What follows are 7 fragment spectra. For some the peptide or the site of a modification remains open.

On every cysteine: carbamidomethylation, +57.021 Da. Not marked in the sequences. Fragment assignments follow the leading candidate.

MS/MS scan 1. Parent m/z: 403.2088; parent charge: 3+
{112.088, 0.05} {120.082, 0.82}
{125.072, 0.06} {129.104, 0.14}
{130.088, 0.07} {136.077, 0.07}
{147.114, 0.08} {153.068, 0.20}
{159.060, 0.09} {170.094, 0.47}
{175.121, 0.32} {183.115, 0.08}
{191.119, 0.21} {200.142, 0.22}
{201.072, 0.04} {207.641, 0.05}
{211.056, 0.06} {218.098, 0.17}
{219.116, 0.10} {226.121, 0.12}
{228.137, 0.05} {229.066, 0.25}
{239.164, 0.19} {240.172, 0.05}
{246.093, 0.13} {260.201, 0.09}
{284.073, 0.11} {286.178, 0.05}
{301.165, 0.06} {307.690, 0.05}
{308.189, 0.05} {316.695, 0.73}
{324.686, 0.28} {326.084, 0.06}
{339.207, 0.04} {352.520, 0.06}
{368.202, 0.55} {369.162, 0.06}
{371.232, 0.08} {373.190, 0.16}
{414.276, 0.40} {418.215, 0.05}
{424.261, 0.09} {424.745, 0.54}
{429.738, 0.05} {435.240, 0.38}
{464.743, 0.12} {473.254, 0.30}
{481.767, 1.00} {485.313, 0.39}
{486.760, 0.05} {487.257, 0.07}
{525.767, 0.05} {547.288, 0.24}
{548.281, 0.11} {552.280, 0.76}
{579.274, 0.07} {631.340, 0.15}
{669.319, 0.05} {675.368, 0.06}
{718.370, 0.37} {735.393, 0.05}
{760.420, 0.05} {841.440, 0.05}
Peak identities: 112.088 is imm(R-NH3) | 136.077 is imm(Y) | 175.121 is y1 | 200.142 is NL-CO internal | 218.098 is a2 | 228.137 is NL internal | 229.066 is b2-NH3 | 246.093 is b2 | 301.165 is SGR internal | 324.686 is y5^2 | 368.202 is y6^2 | 418.215 is y3-NH3 | 424.745 is y7^2 | 435.240 is y3 | 473.254 is y8-NH3^2 | 481.767 is y8^2 | 547.288 is y9^2 | 631.340 is y5-NH3 | 718.370 is y6-NH3 | 735.393 is y6
Top hit: NMNLSGRPYR, 0.99

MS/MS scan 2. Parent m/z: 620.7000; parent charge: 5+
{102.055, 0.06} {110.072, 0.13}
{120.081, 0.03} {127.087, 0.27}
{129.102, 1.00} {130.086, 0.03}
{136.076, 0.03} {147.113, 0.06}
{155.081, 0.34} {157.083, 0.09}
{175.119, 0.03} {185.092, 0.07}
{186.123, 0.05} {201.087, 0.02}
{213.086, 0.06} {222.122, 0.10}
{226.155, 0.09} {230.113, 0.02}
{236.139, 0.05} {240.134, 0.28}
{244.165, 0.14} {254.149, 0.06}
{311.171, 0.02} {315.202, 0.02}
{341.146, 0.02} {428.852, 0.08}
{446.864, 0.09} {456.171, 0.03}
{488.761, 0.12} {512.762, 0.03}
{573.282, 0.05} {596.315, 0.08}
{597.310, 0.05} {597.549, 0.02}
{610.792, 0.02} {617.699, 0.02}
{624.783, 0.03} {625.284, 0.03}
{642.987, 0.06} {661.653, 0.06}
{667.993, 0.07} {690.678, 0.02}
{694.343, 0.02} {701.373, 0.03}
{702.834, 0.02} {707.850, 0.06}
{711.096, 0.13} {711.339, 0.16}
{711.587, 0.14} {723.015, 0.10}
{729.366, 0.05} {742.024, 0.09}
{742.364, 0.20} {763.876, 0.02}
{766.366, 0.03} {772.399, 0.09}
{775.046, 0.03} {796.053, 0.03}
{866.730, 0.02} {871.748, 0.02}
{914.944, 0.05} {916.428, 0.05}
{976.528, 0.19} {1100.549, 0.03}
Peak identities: 102.055 is a1 | 129.102 is y1-H2O | 130.086 is y1-NH3 | 147.113 is y1 | 226.155 is y2-H2O | 240.134 is b2-H2O | 244.165 is y2 | 315.202 is y3 | 573.282 is y5 | 701.373 is y6 | 707.850 is y14^2 | 729.366 is y21^3 | 763.876 is y15-NH3^2 | 772.399 is y15^2 | 796.053 is y23^3 | 1100.549 is y11
Top hit: EKPDQDAEGKAEEKEGEKDAAAAKEEAPK as its M+1 isotope, 0.85; alternatively EKPDQ(deam)DAEGKAEEKEGEKDAAAAKEEAPK, 0.05
Either deamidation, or the instrument picked a heavier isotope.

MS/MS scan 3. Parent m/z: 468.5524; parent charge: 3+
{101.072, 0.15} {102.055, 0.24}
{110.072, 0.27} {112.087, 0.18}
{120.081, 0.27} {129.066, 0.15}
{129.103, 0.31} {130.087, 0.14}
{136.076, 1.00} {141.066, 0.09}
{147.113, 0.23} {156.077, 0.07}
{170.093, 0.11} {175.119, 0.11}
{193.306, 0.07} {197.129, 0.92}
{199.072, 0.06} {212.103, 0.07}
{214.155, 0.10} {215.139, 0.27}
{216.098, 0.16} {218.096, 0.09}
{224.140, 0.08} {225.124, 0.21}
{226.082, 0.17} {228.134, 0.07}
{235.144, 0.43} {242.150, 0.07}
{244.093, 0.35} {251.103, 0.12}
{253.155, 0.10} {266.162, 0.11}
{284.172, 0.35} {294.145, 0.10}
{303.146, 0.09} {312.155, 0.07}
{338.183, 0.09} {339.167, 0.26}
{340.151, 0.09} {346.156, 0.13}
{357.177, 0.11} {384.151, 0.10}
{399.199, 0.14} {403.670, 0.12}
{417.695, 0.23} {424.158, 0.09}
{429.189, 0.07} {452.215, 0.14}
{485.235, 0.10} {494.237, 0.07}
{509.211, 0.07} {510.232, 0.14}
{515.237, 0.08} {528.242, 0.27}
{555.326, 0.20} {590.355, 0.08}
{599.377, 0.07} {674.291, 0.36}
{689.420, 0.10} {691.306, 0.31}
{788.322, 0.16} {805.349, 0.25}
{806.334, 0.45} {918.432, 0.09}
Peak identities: 101.072 is a1 | 102.055 is imm(E) | 110.072 is imm(H) | 129.103 is y1-H2O | 130.087 is y1-NH3 | 136.076 is imm(Y) | 147.113 is y1 | 214.155 is a2 | 216.098 is NE-CO internal | 224.140 is b2-H2O | 225.124 is b2-NH3 | 226.082 is NE-H2O internal | 228.134 is LN internal | 242.150 is b2 | 244.093 is NE internal | 266.162 is y2-H2O | 284.172 is y2 | 338.183 is b3-H2O | 339.167 is b3-NH3 | 346.156 is y5^2 | 357.177 is LNE internal | 399.199 is y3 | 403.670 is y6^2 | 485.235 is b4 | 510.232 is y4-H2O | 528.242 is y4 | 691.306 is y5 | 788.322 is y6-H2O | 806.334 is y6
Top hit: QLNEIN(deam)YEDHK, 0.55; alternatively QLN(deam)EINYEDHK, 0.40
Too few site-determining ions to place the modification firmly.

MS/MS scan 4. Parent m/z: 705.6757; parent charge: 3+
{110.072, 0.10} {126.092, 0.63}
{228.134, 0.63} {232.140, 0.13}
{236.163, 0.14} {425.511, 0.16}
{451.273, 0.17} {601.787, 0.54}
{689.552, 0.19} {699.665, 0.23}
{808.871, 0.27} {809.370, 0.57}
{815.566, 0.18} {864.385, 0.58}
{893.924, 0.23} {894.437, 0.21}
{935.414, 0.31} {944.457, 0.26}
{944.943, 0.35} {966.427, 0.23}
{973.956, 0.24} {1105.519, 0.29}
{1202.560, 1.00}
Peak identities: 110.072 is imm(H) | 228.134 is b2 | 232.140 is y2 | 601.787 is y12^2 | 699.665 is precursor-H2O^3 | 808.871 is y16^2 | 864.385 is y8 | 893.924 is y18^2 | 935.414 is y9 | 944.457 is y19^2 | 1105.519 is y11 | 1202.560 is y12
Top hit: (ac)-KGTGLGYGHPGLASSEEAEGR, 0.90

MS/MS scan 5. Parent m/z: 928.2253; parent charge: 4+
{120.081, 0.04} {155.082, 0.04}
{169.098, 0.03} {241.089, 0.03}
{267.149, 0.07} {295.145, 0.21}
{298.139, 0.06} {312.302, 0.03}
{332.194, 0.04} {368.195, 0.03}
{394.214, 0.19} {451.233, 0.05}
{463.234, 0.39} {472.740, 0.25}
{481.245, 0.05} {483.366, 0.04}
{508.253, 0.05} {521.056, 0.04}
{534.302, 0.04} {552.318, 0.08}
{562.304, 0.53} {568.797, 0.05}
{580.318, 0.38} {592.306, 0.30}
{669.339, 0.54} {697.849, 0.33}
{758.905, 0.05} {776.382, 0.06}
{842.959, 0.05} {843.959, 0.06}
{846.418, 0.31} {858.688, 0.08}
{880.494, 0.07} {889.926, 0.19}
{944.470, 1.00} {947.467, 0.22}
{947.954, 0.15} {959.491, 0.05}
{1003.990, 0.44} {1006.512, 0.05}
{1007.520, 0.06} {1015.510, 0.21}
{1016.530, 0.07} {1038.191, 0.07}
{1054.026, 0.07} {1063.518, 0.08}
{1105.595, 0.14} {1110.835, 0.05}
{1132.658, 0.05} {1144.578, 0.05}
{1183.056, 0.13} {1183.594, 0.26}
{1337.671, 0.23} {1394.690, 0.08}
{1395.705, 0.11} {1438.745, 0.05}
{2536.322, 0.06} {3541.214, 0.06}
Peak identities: 120.081 is imm(F) | 155.082 is PG internal | 169.098 is PA internal | 267.149 is a2 | 295.145 is b2 | 298.139 is PAE internal | 332.194 is y3 | 368.195 is VPGN internal | 394.214 is b3 | 463.234 is b4-H2O | 472.740 is y9^2 | 481.245 is b4 | 508.253 is y10^2 | 552.318 is a5 | 562.304 is b5-H2O | 580.318 is b5 | 592.306 is y12^2 | 669.339 is y14^2 | 697.849 is y15^2 | 776.382 is y7 | 846.418 is y18^2 | 889.926 is y19^2 | 944.470 is y9 | 1003.990 is y21^2 | 1015.510 is y10 | 1183.594 is y12 | 1337.671 is y14 | 1394.690 is y15 | 1395.705 is y15 M+1
Top hit: FFVSVPGNVLATLNGSVLDSPAEGPGPAAPASEVEGQK as its M+1 isotope, 0.75; alternatively FFVSVPGNVLATLN(deam)GSVLDSPAEGPGPAAPASEVEGQK, 0.15
Either deamidation, or the instrument picked a heavier isotope.

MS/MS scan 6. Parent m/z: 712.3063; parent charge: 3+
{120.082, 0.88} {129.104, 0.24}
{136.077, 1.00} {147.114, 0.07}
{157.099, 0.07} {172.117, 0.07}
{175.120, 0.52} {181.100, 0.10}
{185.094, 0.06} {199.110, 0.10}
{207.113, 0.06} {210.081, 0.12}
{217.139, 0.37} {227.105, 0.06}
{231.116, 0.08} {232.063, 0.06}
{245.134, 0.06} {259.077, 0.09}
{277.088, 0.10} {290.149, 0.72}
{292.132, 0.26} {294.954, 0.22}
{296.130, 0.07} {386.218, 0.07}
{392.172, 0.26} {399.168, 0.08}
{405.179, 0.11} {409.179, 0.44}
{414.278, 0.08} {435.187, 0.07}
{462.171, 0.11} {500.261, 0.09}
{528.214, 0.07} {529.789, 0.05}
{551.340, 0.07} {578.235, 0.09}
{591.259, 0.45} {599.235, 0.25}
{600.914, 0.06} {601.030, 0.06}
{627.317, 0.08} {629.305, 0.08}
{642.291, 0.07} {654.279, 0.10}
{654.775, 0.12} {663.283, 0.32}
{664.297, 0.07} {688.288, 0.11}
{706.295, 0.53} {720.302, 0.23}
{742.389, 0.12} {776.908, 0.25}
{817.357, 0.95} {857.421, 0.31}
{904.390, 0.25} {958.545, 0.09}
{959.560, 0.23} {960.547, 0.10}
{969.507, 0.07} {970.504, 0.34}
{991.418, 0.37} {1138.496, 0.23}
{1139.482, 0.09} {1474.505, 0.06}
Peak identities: 120.082 is imm(F) | 136.077 is imm(Y) | 157.099 is SP-CO internal | 175.120 is y1 | 185.094 is SP internal | 199.110 is PE-CO internal | 217.139 is a2 | 227.105 is PE internal | 245.134 is b2 | 259.077 is M(ox)E-H2O internal | 277.088 is M(ox)E internal | 290.149 is y2 | 292.132 is QY internal | 296.130 is y4^2 | 392.172 is b3 | 405.179 is y3 | 409.179 is y6^2 | 462.171 is M(ox)EGQ internal | 528.214 is PEWD internal | 578.235 is b5 | 591.259 is y4 | 688.288 is b6-H2O | 706.295 is b6 | 720.302 is y5 | 817.357 is y6 | 904.390 is y7 | 991.418 is y8 | 1138.496 is y9
Top hit: MIM(ox)EGQYQFSSPEWDDR, 0.85; alternatively M(ox)IMEGQYQFSSPEWDDR, 0.15
Too few site-determining ions to place the modification firmly.

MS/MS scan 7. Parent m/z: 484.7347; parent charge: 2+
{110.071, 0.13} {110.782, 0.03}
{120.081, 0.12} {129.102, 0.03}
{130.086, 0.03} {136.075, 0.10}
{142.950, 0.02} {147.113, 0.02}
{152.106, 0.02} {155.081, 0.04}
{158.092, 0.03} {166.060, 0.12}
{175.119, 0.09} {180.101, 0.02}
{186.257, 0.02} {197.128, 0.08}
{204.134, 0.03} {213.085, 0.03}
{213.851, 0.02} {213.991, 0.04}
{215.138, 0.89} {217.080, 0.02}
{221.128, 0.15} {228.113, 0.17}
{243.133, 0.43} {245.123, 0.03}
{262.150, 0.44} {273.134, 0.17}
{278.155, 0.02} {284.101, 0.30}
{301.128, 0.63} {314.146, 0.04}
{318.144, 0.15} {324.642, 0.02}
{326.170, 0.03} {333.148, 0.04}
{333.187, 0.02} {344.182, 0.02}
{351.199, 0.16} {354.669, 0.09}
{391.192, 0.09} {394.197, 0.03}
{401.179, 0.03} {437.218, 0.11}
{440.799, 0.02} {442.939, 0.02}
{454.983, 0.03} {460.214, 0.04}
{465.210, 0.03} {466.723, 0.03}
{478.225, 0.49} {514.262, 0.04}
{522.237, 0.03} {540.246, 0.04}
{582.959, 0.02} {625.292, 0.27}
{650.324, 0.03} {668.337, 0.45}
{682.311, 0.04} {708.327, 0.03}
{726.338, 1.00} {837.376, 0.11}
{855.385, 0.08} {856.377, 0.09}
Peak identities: 120.081 is imm(F) | 158.092 is y1-NH3 | 175.119 is y1 | 215.138 is a2 | 217.080 is SE internal | 243.133 is b2 | 245.123 is y2-NH3 | 262.150 is y2 | 326.170 is b3-H2O | 344.182 is b3 | 354.669 is y6-H2O^2 | 391.192 is y3 | 460.214 is y4-H2O | 478.225 is y4 | 625.292 is y5 | 708.327 is y6-H2O | 726.338 is y6 | 837.376 is y7-H2O | 855.385 is y7
Top hit: LETFSESR, 0.99

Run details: The biological source of the sample is Homo sapiens. The enzyme used for digestion was trypsin. The fragmentation method was HCD.